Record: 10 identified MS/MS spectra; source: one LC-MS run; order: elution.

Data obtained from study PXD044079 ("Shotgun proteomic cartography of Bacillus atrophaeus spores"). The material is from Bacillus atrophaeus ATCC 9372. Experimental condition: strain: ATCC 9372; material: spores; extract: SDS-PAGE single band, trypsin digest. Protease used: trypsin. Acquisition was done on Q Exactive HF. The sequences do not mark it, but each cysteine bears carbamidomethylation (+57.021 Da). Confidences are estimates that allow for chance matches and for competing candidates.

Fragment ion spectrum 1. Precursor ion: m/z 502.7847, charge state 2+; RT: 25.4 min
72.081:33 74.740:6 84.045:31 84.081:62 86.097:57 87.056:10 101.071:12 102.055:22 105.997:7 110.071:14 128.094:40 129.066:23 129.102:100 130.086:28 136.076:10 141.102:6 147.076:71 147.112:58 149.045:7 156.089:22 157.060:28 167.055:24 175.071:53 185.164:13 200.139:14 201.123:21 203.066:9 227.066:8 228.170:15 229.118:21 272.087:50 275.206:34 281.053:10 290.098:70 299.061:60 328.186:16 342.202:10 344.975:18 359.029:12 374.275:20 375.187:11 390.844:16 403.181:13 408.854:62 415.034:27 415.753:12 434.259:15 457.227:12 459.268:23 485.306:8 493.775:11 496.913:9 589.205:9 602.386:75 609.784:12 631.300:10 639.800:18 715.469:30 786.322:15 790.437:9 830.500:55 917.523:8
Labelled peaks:
ion	m/z
imm(V)	72.081
imm(E-18)	84.045
imm(K-17)	84.081
imm(L/I)	86.097
imm(E)	102.055
y1-18	129.102
y1-17	130.086
a2	147.076
y1	147.112
b2-18	157.060
b2	175.071
int DL-28	201.123
int SD	203.066
int VK	228.170
int DL	229.118
b3-18	272.087
y2	275.206
b3	290.098
int DLV	328.186
int LVE	342.202
y3	374.275
a4	375.187
b4	403.181
y7^2+	415.753
int DLVE	457.227
y8^2+	459.268
y4-18	485.306
parent-18^2+	493.775
y5	602.386
y6	715.469
y7	830.500
y8	917.523
Putative IDs:
* SSDLVEVKK - 0.99
Taxon: Bacillus atrophaeus
Residues the ladder does not order: V5-E6

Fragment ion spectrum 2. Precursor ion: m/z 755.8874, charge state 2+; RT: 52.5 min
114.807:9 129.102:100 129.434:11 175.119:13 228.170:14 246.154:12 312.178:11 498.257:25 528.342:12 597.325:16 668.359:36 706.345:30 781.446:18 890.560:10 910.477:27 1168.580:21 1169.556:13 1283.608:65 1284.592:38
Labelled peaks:
ion	m/z
y1	175.119
b2	228.170
y2	312.178
y3	498.257
y4	597.325
y5	668.359
y11^2+	706.345
y6	781.446
y7	910.477
y9	1168.580
y10	1283.608
Putative IDs:
* VKDEEELAVWHR - 0.99
Taxon: Bacillus atrophaeus
Residues the ladder does not order: none

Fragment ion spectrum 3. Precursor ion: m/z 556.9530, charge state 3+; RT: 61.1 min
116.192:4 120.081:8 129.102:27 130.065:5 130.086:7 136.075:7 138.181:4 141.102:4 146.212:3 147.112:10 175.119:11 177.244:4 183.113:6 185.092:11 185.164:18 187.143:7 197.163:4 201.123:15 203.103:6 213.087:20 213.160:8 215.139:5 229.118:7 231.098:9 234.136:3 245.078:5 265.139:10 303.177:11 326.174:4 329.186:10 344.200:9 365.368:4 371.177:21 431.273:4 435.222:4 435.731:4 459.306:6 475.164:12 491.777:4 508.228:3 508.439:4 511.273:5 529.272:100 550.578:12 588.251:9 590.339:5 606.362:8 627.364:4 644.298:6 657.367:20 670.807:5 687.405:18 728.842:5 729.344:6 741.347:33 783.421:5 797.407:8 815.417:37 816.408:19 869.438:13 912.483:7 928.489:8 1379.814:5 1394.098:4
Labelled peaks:
ion	m/z
y1	175.119
y4^2+	265.139
y2	303.177
y6^2+	371.177
int TEED	475.164
y4	529.272
y5	644.298
y6	741.347
b7-18	797.407
b7	815.417
b8	928.489
Putative IDs:
* KVLTEEDLPDPEQR - 0.90
Taxon: Bacillus atrophaeus
Residues the ladder does not order: K1-D7, P11-E12

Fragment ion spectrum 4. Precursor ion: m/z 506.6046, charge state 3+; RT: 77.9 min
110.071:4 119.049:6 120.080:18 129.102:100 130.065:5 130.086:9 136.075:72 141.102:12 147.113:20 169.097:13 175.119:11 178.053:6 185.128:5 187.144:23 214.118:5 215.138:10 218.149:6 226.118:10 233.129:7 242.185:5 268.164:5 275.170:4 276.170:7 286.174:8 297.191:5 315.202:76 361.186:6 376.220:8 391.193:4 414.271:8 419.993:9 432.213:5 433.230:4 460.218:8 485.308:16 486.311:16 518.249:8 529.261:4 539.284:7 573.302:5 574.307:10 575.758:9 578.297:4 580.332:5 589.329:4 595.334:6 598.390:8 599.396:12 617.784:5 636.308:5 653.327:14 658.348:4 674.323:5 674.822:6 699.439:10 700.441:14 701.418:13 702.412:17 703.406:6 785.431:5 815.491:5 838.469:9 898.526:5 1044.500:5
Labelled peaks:
ion	m/z
imm(F)	120.080
y1-18	129.102
y1-17	130.086
imm(Y)	136.075
y1	147.113
y2	275.170
y3	376.220
y4	539.284
b5	589.329
y5-17	636.308
y5	653.327
b6	702.412
y8	1044.500
Putative IDs:
* VFKVDIYNYTQK - 0.99
Taxon: Bacillus atrophaeus
Residues the ladder does not order: V1-V4

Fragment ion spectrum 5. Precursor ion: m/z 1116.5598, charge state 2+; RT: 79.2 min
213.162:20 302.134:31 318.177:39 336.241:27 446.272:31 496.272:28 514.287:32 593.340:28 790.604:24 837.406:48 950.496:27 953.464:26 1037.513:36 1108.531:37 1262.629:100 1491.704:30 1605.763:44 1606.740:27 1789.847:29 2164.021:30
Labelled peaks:
ion	m/z
b2	213.162
int TEA	302.134
y3	318.177
y4	446.272
b5-18	496.272
b5	514.287
y5	593.340
y7	837.406
y8	950.496
b9-17	953.464
y9	1037.513
y11	1262.629
y14	1605.763
y16	1789.847
Putative IDs:
* LVTEALDNNPQSIEDFKNGK - 0.99
Taxon: Bacillus atrophaeus
Residues the ladder does not order: L1-V2, T3-E4, D7-N9, P10-Q11, E14-D15, N18-K20

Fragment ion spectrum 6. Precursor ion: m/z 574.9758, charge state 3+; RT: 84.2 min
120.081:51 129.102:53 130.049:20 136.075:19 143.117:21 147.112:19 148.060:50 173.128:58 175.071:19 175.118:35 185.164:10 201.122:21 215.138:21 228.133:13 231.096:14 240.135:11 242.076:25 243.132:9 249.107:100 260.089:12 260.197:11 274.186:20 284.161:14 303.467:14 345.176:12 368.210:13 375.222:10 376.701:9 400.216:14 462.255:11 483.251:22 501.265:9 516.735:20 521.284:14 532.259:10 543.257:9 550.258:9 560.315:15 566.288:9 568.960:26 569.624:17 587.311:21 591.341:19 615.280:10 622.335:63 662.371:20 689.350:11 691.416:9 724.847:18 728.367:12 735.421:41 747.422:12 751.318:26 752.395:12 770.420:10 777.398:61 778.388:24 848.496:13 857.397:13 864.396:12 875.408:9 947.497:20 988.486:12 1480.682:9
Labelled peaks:
ion	m/z
y1	175.118
b2-18	240.135
y6^2+	368.210
y4	521.284
parent-18^3+	568.960
b5-18	615.280
y5	622.335
b6-18	728.367
y6	735.421
y7	848.496
b7-18	857.397
b7	875.408
b8	988.486
Putative IDs:
* EKEM[+15.9949]VLEILTSMKR - 0.90
Taxon: Bacillus atrophaeus
Residues the ladder does not order: E1-E7, S11-K13

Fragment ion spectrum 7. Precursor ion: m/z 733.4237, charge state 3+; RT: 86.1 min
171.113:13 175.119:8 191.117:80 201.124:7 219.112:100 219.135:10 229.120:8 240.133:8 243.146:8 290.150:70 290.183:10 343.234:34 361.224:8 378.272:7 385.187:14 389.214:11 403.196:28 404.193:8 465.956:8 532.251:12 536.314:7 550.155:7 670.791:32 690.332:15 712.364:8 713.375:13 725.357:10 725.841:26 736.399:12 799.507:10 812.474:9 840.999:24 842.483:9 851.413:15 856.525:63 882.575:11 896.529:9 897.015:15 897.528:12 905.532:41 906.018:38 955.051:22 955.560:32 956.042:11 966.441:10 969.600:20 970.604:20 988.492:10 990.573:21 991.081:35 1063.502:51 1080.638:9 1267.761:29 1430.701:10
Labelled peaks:
ion	m/z
int AV	171.113
a2	191.117
b2	219.112
int NK	243.146
b3	290.150
y3	343.234
a4	361.224
b4	389.214
y7	799.507
y15^2+	812.474
y16^2+	840.999
y8	856.525
y17-18^2+	896.529
y17-17^2+	897.015
y17^2+	905.532
y18^2+	955.051
y18^2+ M+1	955.560
y9	969.600
y9 M+1	970.604
b10	988.492
y19^2+	990.573
y19^2+ M+1	991.081
y10-17	1080.638
y12	1267.761
Putative IDs:
* AFAVEGDKIGLQIGTLNKPVK - 0.99
Taxon: Bacillus atrophaeus
Residues the ladder does not order: A1-F2, D7-I9, L11-Q12, T15-K18, P19-K21

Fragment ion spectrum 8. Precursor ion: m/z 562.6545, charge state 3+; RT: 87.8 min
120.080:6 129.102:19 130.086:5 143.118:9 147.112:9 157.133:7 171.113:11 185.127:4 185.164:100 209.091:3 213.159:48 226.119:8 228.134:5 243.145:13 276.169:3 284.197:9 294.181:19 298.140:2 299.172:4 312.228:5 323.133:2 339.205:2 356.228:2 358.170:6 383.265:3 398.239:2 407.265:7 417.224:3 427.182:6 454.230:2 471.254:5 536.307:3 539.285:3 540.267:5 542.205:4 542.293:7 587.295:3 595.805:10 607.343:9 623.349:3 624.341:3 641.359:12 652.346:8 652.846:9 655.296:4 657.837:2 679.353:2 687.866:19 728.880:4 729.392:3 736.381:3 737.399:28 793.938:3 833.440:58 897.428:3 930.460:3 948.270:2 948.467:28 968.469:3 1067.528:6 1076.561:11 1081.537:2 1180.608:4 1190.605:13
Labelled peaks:
ion	m/z
imm(F)	120.080
y1-18	129.102
y1-17	130.086
int VA-28	143.118
y1	147.112
int AI-28	157.133
int VA	171.113
int AI	185.127
a2	185.164
b2	213.159
int IN	228.134
int NK	243.145
y2-18	276.169
int IVA	284.197
y2	294.181
int PEA	298.140
int AIN	299.172
b3	312.228
int INK	356.228
int NKD	358.170
b4	383.265
int VAIN	398.239
y3	407.265
y7^2+	417.224
int PEAE	427.182
int INKD	471.254
y4	536.307
int PEAEI	540.267
y10-17^2+	587.295
y10^2+	595.805
y5	607.343
y11^2+	652.346
y11^2+ M+1	652.846
y12-17^2+	679.353
y12^2+	687.866
y13-17^2+	728.880
y6	736.381
y13^2+	737.399
y14^2+	793.938
y7	833.440
y8-18	930.460
y8	948.467
y9	1076.561
y10	1190.605
Putative IDs:
* VIVAINKDPEAEIFK - 0.99
Taxon: Bacillus atrophaeus
Residues the ladder does not order: none

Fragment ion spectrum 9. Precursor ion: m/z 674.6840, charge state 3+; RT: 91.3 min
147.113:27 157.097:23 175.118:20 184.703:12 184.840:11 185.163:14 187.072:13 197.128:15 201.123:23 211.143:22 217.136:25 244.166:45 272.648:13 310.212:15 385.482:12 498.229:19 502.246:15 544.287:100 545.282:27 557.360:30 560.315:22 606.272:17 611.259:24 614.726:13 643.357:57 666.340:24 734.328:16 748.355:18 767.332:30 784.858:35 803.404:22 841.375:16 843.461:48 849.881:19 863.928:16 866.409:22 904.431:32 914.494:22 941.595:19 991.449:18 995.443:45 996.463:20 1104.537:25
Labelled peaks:
ion	m/z
y1	175.118
y5^2+	272.648
int IVP	310.212
b8^2+	498.229
y5	544.287
y6	643.357
b6	767.332
y8	843.461
b7	866.409
y9	914.494
b8	995.443
Putative IDs:
* M[+15.9949]YNKDVVELASIVPNGTR - 0.90
Taxon: Bacillus atrophaeus
Residues the ladder does not order: M1-V6, S11-I12, P14-T17

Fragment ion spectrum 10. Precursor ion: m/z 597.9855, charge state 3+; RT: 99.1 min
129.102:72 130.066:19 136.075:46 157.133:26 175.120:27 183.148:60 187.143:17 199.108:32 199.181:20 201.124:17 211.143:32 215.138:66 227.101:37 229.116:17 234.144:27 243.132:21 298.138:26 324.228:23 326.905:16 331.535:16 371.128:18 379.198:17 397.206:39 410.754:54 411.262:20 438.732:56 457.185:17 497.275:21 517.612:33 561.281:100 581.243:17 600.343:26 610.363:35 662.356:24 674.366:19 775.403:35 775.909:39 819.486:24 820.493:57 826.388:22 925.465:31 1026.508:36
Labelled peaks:
ion	m/z
y1	175.120
a2	215.138
b2	243.132
int PEA	298.138
y5	561.281
y13^2+	662.356
y6	674.366
y15^2+	775.403
y15^2+ M+1	775.909
y9	925.465
y10	1026.508
Putative IDs:
* LEPEALLTGHGIPMTGR - 0.90
Taxon: Bacillus atrophaeus
Residues the ladder does not order: L1-E2, P3-E4, A5-L7, G9-G11, P13-G16